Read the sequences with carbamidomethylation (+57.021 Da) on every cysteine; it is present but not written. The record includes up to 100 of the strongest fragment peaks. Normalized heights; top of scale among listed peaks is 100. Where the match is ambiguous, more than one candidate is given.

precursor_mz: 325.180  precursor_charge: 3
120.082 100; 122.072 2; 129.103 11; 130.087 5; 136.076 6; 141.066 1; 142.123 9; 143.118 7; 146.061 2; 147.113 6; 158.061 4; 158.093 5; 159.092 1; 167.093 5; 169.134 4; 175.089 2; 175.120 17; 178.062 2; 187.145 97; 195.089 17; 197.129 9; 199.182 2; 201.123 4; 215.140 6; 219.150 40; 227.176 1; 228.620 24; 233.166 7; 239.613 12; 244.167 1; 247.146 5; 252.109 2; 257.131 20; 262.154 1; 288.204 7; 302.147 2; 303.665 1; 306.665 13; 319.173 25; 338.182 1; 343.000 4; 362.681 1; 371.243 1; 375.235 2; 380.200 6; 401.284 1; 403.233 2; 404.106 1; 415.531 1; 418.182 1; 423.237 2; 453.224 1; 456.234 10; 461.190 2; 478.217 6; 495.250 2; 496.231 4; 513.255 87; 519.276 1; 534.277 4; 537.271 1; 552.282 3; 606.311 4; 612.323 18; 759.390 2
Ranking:
- TIFVGHGSR, 99%
Modifications: none; Formula: C43H68N14O12; Calculated monoisotopic mass: 972.5141 Da; Intensity explained: 78%; Cleavages seen: 7 of 8; Precursor neutral mass: 972.518 Da
Peak assignments:
mz,ion
120.082,imm(F)
187.145,a2
513.255,y5
219.150,int FV-CO
319.173,y3
228.620,y4^2+
257.131,y5^2+
612.323,y6
175.120,y1
195.089,int GH
306.665,y6^2+
456.234,y4
197.129,b2-H2O
380.200,y7^2+
215.140,b2
247.146,int FV
158.093,y1-NH3
167.093,int GH-CO
496.231,y5-NH3
759.390,y7
252.109,int GHG
302.147,y3-NH3
262.154,y2

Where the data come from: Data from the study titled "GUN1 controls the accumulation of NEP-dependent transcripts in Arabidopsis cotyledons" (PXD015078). Source species: Arabidopsis thaliana. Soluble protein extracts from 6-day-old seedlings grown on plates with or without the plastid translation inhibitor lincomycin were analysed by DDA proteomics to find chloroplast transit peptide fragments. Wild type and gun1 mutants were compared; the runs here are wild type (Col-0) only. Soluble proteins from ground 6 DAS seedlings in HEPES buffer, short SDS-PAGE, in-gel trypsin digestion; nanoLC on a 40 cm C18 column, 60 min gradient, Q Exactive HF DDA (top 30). Sample details: strain: Col-0; genotype: wild type; material: seedlings (cotyledons); treatment: none (no lincomycin); time: 6 days after sowing; extract: soluble protein fraction. The peptides come from proteins digested with trypsin.